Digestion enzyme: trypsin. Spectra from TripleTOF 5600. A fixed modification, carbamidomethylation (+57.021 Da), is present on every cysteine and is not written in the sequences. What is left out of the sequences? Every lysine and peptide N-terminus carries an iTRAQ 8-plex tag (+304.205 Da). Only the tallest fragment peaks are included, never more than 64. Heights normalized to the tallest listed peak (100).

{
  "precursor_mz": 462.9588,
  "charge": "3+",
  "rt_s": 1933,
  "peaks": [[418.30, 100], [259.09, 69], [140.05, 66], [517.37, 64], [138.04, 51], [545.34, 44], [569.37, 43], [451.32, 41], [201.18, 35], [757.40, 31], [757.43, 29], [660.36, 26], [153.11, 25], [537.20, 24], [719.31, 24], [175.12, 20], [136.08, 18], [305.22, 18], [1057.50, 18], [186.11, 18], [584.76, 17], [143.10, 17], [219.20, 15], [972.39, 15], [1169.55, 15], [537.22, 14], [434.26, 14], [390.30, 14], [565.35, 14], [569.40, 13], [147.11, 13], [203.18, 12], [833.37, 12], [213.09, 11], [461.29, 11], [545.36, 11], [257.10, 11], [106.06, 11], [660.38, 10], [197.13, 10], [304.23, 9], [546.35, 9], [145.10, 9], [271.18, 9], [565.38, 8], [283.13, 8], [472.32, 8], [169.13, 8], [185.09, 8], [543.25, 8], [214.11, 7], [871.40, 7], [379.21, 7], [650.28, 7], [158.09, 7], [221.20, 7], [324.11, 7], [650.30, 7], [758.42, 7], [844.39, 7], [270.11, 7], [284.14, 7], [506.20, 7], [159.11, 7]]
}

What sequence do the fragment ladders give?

The precursor is at m/z 462.9588, its charge is 3+, and its neutral mass is 1385.855 Da.

y ions: C-terminus first, starting mass water plus a proton (19.018):
y1 175.12: +156.10 = R
y? 545.34: +370.22 = a gap that this step does not resolve
y? 660.36: +115.02 = D
y? 757.43: +97.07 = P
What is left from the last y ion to MH+: 629.43 = a gap that this step does not resolve

b ions, from the N-terminus, starting at a proton (1.007):
b1 418.30: +417.29 = L/I with the terminal +304.21
b2 517.37: +99.07 = V

b 517.37 plus y 757.43 differs from the neutral mass plus two protons by 113.07 = L/I

Partial sequence: LVLPD<gap 370.22>R. Read L as L or I.

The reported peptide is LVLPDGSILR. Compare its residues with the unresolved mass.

GSIL weighs 370.222, for the gap of 370.22.
Whole peptide: calculated 1385.855 Da, measured 1385.855.

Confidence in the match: 0.99
Labelled peaks:
| m/z | ion |
|---|---|
| 158.09 | y1-NH3 |
| 175.12 | y1 |
| 270.11 | internal PDG |
| 271.18 | y2-NH3 |
| 379.21 | y7^2 |
| 390.30 | a1 |
| 418.30 | b1 |
| 517.37 | b2 |
| 545.34 | y5 |
| 660.36 | y6 |
| 757.43 | y7 |